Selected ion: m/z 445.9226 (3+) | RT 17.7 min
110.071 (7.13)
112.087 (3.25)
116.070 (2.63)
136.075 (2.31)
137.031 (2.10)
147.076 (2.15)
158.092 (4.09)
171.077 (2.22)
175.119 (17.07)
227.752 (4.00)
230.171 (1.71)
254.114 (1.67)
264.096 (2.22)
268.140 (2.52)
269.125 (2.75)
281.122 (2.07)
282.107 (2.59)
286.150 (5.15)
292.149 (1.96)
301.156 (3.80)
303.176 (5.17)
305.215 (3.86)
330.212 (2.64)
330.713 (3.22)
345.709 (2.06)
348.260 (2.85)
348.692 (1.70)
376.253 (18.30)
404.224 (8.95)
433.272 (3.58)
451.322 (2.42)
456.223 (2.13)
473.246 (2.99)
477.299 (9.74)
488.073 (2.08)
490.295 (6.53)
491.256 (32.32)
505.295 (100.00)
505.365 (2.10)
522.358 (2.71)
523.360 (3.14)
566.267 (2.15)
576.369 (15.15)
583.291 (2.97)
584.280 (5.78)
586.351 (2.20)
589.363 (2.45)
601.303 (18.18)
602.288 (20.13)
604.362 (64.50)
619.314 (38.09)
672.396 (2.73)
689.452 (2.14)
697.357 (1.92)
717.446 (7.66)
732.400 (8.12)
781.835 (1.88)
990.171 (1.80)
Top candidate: (+304.21)-AEVLQSTQR (confident)
Precursor mass error: -1.4 ppm
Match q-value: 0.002
Protein's organism: Homo sapiens
Fragment annotation:
imm. R-NH3: 112.087
y1-NH3: 158.092
y1: 175.119
y2-NH3: 286.150
y5-H2O++: 301.156
y2: 303.176
intact tag: 305.215
a1: 348.260
b1: 376.253
y3: 404.224
y4-H2O: 473.246
a2: 477.299
y4: 491.256
b2: 505.295
a3: 576.369
b3-H2O: 586.351
y5-H2O: 601.303
y5-NH3: 602.288
b3: 604.362
y5: 619.314
a4: 689.452
b4: 717.446
y6: 732.400

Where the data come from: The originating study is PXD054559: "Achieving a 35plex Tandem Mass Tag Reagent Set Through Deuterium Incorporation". The specimen is from Homo sapiens. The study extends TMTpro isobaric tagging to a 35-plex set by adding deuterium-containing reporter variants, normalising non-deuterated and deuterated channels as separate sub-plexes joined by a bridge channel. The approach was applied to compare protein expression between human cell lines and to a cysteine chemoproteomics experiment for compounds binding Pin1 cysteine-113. The sample: material: cells. Protease for the digest: trypsin. Fragmentation by HCD.